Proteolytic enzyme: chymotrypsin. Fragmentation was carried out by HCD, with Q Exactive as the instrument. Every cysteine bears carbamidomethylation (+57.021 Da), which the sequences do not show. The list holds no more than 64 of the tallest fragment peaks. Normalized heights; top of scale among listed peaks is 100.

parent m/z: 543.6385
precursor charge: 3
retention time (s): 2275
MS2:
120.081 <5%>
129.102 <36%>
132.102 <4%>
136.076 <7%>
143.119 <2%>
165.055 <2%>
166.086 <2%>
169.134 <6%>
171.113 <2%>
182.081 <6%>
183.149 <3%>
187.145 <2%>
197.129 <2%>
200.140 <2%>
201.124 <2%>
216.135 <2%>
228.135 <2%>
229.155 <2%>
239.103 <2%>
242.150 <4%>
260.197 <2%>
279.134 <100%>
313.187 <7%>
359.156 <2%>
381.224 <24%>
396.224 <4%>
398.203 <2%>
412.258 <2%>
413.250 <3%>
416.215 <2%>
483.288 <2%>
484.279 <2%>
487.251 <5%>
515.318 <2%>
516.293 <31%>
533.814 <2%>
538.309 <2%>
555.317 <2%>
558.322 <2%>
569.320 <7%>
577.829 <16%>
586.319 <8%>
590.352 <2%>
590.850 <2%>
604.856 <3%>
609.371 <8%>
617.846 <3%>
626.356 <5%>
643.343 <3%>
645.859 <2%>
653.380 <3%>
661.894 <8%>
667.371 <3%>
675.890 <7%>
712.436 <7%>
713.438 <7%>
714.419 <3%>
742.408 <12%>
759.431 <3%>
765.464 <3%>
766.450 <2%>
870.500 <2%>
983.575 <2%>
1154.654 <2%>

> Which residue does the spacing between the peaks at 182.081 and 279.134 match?
The difference is 97.053, which corresponds to proline (P), residue mass 97.053.

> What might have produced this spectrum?
KSAEAVGVKIGNPVPY
How sure: secure, 99%

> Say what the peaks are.
m/z 136.08: immonium Y
m/z 143.12: int(AV-CO)
m/z 169.13: int(PV-CO)
m/z 171.11: int(AV)
m/z 182.08: y1
m/z 197.13: int(PV)
m/z 216.14: b2
m/z 228.14: int(AVG)
m/z 279.13: y2
m/z 359.16: int(SAEA)
m/z 398.20: b4-H2O
m/z 413.25: int(KIGN)
m/z 416.22: b4
m/z 483.29: b10-H2O 2+
m/z 487.25: b5
m/z 558.32: a6
m/z 569.32: b12-NH3 2+
m/z 577.83: b12 2+
m/z 586.32: b6
m/z 617.85: b13-NH3 2+
m/z 626.36: b13 2+
m/z 643.34: b7
m/z 667.37: b14-NH3 2+
m/z 675.89: b14 2+
m/z 714.42: a8
m/z 742.41: b8
m/z 870.50: b9
m/z 1154.65: b12

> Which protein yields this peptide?
Replication protein A 70 kDa DNA-binding subunit (RPA1, P27694), residues 103 to 118.

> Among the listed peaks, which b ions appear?
b2, b4, b5, b6, b7, b8, b9, b12, b13 and b14.

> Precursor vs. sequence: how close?
The calculated m/z comes out at 543.6384, for an error of +0.2 ppm.